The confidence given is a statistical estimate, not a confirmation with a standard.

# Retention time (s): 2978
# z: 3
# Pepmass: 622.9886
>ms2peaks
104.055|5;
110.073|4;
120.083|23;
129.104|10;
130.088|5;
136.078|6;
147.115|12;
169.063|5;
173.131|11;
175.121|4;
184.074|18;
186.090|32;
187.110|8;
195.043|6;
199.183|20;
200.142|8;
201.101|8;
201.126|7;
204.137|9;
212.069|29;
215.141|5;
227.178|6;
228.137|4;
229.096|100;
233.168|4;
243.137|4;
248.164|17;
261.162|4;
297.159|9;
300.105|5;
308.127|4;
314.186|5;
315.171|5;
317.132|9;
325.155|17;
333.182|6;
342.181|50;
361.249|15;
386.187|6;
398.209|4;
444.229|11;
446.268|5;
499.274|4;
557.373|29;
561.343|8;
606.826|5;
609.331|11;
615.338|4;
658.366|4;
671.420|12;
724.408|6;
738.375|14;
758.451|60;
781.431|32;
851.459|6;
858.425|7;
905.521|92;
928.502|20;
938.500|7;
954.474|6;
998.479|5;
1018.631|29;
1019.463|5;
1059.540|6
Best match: FTHISTGGGASLEYLEGK, 99%
PTMs: none
Chemical formula: C83H127N21O28
Calculated mass: 1865.9159 Da
Intensity explained: 17%
Bond coverage: 11 of 17
Residues whose order the peaks leave open: F1-H3, S5-G9
Interpreted peaks:
147.115: y1+
204.137: y2+
333.182: y3+
446.268: y4+
609.331: y5+
738.375: y6+
851.459: y7+
938.500: y8+
386.187: b3+
499.274: b4+
858.425: b9+
129.104: y1-H2O+
130.088: y1-NH3+
187.110: y2-NH3+
315.171: y3-H2O+
998.479: b11-H2O+
110.073: H immonium
120.083: F immonium
136.078: Y immonium
Likely co-fragmented peptide: NNLFSNPVLTK (2+, m/z 623.85): b2+ 229.096, y2+ 248.164, b3+ 342.181, y3+ 361.249, y5+ 557.373, y6+ 671.420, y7+ 758.451, y8+ 905.521

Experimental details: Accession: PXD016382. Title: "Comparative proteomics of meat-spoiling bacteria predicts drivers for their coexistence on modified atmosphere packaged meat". Sample details: material: bacterial cells; medium: meat simulation medium; time: exponential growth phase. Protein digestion was performed with trypsin. Data were collected with HCD fragmentation on Q Exactive HF-X.